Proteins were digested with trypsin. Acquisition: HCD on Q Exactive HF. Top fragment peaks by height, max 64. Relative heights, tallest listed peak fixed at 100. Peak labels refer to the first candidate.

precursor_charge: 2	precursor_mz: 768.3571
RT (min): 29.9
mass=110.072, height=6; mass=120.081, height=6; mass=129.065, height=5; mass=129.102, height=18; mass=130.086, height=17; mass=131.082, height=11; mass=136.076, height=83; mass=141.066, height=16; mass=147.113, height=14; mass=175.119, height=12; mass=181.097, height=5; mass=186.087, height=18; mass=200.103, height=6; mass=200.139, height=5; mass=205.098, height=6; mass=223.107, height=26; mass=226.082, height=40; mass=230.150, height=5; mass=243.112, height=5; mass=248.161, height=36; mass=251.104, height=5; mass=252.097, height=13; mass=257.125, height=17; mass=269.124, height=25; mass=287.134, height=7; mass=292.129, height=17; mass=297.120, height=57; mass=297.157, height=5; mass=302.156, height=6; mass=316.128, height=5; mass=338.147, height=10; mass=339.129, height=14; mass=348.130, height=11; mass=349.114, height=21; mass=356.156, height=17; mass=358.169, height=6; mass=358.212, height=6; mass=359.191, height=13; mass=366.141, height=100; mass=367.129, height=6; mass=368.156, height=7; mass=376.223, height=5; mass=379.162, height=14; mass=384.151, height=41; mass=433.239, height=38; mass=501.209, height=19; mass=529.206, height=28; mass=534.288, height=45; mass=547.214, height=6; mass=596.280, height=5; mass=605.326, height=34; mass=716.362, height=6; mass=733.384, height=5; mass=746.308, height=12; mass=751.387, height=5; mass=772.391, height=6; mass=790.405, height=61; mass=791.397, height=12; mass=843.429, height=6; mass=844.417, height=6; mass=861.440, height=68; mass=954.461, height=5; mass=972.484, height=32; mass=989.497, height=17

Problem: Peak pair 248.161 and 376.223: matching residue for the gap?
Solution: The spacing comes out at 128.062. That corresponds to glutamine (Q), residue mass 128.059.

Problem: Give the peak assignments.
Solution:
- 147.11: y_1 +K
- 248.16: y_2 +T
- 376.22: y_3 +Q
- 433.24: y_4 +G
- 534.29: y_5 +T
- 605.33: y_6 +A
- 733.38: y_7 +Q
- 790.41: y_8 +G
- 861.44: y_9 +A
- 989.50: y_10 +Q
- 226.08: b_2 +[Gln->pyro-Glu]-QN
- 297.12: b_3 +A
- 384.15: b_4 +S
- 547.21: b_5 +Y
- 746.31: b_7 +QA
- 129.10: y_1-H2O
- 130.09: y_1-NH3
- 230.15: y_2-H2O
- 358.21: y_3-H2O
- 359.19: y_3-NH3
- 716.36: y_7-NH3
- 772.39: y_8-H2O
- 843.43: y_9-H2O
- 844.42: y_9-NH3
- 366.14: b_4-H2O
- 529.21: b_5-H2O
- 269.12: a_3
- 356.16: a_4
- 129.07: internal AG
- 186.09: internal NA
- 200.10: internal QA
- 223.11: internal SY-CO
- 251.10: internal SY
- 257.13: internal QAG
- 287.13: internal TGQ
- 292.13: internal YQ
- 358.17: internal GQAT
- 379.16: internal SYQ
- 136.08: imm. Y

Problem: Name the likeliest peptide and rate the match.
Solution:
1) [Gln->pyro-Glu]-QNASYQAGQATGQTK | 0.99

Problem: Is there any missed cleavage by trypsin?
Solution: No.

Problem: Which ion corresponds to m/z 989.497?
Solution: Ion: y_10. m/z: 989.497. Corresponds to the last 10 residues (QAGQATGQTK), charge 1+.

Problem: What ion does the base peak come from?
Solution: The peak at m/z 366.141 is b_4-H2O: the first 4 residues (QNAS), charge 1+ after loss of water.

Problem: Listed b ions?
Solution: b2, b3, b4, b5 and b7.